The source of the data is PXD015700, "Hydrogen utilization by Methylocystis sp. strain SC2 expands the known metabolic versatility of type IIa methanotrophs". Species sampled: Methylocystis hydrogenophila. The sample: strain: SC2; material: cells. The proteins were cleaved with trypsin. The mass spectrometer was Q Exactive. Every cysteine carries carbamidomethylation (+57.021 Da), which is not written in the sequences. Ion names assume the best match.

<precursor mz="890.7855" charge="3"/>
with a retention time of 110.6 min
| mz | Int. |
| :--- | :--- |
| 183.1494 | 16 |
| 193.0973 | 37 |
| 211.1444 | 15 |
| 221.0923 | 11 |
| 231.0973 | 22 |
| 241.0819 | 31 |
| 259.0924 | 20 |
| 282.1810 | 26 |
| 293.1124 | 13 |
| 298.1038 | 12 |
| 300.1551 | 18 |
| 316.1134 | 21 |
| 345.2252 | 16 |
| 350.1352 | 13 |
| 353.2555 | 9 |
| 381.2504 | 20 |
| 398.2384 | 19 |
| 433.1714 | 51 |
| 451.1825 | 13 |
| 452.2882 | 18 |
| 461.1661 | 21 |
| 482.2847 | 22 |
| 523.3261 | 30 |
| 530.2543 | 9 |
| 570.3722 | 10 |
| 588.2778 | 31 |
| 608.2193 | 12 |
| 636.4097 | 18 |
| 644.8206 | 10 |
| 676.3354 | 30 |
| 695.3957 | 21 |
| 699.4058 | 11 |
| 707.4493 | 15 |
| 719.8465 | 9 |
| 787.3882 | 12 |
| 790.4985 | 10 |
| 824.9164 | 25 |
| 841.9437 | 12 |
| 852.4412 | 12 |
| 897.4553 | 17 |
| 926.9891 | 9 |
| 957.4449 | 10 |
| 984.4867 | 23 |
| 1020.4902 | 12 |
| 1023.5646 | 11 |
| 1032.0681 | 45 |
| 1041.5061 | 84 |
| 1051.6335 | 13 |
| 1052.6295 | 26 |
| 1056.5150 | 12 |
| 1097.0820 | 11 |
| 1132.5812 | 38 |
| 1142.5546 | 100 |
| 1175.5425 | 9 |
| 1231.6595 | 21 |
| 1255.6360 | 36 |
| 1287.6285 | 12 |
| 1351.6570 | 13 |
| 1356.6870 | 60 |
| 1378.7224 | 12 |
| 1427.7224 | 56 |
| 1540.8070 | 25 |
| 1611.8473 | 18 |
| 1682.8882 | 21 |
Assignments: {"345.2252": "y3", "482.2847": "y4", "695.3957": "y6", "897.4553": "y8", "984.4867": "y9", "1041.5061": "y10", "1142.5546": "y11", "1255.6360": "y12", "1356.6870": "y13", "1427.7224": "y14", "1540.8070": "y15", "1611.8473": "y16", "1682.8882": "y17", "841.9437": "y17^2+", "926.9891": "y19^2+", "1032.0681": "y21^2+", "259.0924": "b2", "316.1134": "b3", "608.2193": "b5", "241.0819": "b2-H2O", "298.1038": "b3-H2O", "461.1661": "b4-H2O", "231.0973": "a2", "183.1494": "PL-CO internal", "193.0973": "GY-CO internal", "211.1444": "PL internal", "221.0923": "GY internal", "282.1810": "PLA internal", "293.1124": "YE internal", "350.1352": "EGY internal", "381.2504": "PLAV internal", "452.2882": "PLAVA internal", "523.3261": "PLAVAA internal"}
Top candidate: EEGYEPLAVAALATLTGSSDNVHAVR
Assignment confidence: very strong, 99%
PTMs: none
Chemical formula: C115H184N32O41
Theoretical neutral mass: 2669.3297 Da
Share of listed intensity explained: 64%
Protein match: Glutamate--tRNA ligase (gltX, A0ABX6EJR6)
Neutral mass: 2669.335 Da